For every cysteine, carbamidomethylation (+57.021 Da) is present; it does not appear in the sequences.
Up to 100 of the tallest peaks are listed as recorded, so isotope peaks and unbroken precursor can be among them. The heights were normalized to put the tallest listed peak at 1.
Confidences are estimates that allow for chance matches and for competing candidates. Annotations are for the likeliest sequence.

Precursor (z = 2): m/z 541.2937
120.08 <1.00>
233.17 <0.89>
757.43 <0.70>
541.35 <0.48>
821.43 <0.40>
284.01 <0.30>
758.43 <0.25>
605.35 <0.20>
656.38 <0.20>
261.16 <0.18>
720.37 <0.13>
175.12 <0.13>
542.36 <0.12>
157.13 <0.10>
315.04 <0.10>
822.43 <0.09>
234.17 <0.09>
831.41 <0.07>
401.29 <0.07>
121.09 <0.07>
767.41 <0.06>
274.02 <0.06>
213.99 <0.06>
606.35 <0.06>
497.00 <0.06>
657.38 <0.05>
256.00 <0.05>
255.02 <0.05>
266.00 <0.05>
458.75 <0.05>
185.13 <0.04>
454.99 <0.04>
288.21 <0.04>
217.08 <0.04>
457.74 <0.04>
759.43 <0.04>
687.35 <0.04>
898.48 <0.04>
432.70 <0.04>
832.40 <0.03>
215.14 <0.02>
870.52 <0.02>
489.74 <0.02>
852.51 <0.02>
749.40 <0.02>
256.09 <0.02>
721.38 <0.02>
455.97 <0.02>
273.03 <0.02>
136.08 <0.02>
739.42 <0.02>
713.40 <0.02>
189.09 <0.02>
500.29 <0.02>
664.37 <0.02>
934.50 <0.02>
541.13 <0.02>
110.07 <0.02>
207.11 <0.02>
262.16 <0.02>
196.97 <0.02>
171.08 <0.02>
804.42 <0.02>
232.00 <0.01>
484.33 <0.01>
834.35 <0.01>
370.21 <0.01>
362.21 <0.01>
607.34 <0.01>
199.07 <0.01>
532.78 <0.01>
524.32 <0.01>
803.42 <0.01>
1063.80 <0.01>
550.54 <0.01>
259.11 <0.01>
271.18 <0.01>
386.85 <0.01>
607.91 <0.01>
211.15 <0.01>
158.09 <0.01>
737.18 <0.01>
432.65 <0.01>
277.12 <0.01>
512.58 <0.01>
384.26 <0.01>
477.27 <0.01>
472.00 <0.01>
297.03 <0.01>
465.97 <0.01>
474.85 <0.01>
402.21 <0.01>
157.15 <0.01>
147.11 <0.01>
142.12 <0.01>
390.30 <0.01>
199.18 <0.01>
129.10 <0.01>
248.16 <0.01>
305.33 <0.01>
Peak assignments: 120.08 -> imm(F) | 121.09 -> imm(F) isotope | 158.09 -> y(1)-NH3+ | 175.12 -> y(1)+ | 189.09 -> TD-CO internal | 199.07 -> TD-H2O internal | 215.14 -> LT internal | 217.08 -> TD internal | 233.17 -> a(2)+ | 234.17 -> a(2)+ isotope | 261.16 -> b(2)+ | 262.16 -> b(2)+ isotope | 271.18 -> y(2)-NH3+ | 288.21 -> y(2)+ | 362.21 -> b(3)+ | 384.26 -> y(3)-NH3+ | 401.29 -> y(3)+ | 402.21 -> y(7)-H2O++ | 458.75 -> y(8)-H2O++ | 484.33 -> y(4)-CH4SO+ | 532.78 -> precursor-NH3++ | 541.35 -> y(5)-CH4SO+ | 542.36 -> y(5)-CH4SO+ isotope | 605.35 -> y(5)+ | 606.35 -> y(5)+ isotope | 656.38 -> y(6)-CH4SO+ | 657.38 -> y(6)-CH4SO+ isotope | 720.37 -> y(6)+ | 721.38 -> y(6)+ isotope | 757.43 -> y(7)-CH4SO+ | 758.43 -> y(7)-CH4SO+ isotope | 759.43 -> y(7)-CH4SO+ 2nd isotope | 803.42 -> y(7)-H2O+ | 821.43 -> y(7)+ | 822.43 -> y(7)+ isotope | 870.52 -> y(8)-CH4SO+ | 934.50 -> y(8)+
Sequence: FLTDGM[Oxidation]LLR
Confidence in the match: high
Mass error: +8.4 ppm | Explained intensity: 75% | From protein: ATP-dependent RNA helicase DHX33 (DHX33, Q9H6R0) | Protein's organism: Homo sapiens | Observed mass: 1080.573 Da

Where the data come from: Species sampled: Homo sapiens. Digestion was done with trypsin. For these spectra the fragmentation method was HCD.